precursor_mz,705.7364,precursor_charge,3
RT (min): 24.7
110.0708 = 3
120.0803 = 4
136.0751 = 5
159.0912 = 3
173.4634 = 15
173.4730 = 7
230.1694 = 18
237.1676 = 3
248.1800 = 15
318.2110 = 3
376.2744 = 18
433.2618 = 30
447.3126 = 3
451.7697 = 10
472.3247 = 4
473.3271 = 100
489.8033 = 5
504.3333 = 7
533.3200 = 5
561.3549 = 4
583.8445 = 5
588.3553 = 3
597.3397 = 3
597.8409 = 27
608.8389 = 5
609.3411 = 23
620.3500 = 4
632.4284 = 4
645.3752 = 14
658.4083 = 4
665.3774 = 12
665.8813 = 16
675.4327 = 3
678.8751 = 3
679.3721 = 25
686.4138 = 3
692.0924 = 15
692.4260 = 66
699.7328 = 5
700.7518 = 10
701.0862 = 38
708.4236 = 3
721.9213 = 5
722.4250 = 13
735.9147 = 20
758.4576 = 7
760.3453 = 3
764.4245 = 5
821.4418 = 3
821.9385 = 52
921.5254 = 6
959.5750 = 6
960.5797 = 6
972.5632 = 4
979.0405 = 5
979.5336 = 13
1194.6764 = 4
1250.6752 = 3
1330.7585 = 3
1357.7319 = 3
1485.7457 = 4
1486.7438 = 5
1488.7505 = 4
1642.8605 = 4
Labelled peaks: y1 +K[TMT6plex] 376.2744; y2 +P 473.3271; y2^2+ 237.1676; y3 +D 588.3553; y4 +G 645.3752; y5 +L 758.4576; y6 +Y 921.5254; y9 +ISE 1250.6752; b3^2+ +[TMT6plex]-YK[TMT6plex]D 433.2618; b4^2+ +I 489.8033; b5^2+ +S 533.3200; b6 +E 1194.6764; b6^2+ 597.8409; b7 +Y 1357.7319; b7^2+ 679.3721; b8^2+ +L 735.9147; b9^2+ +G 764.4245; b10 +D 1642.8605; b10^2+ 821.9385; p-H2O^3+ 699.7328; imm Y 136.0751; cleaved tag 230.1694
Candidates, best first:
- [TMT6plex]-YK[TMT6plex]DISEYLGDPK[TMT6plex], confident, 99%
Molecular formula: C89[13C]12H158N17[15N]3O28 | Share of listed intensity explained: 49% | Backbone bonds with an ion: 9 of 11 | Protein match: Putative cell wall protein (CTHT_0072510, G0SFX7) | Measured neutral mass: 2114.187 Da | Residues whose order the peaks leave open: Y1-D3

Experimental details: The origin of the sample is Thermochaetoides thermophila. Experimental condition: strain: CGMCC 3.17990; material: mycelium; medium: CCM medium; time: 3 days growth; temperature: 30, 50 and 55 °C mixed in one TMT set; fraction: 4. The proteins underwent trypsin digestion. For these measurements the instrument was Q Exactive Plus and fragmentation was done by HCD.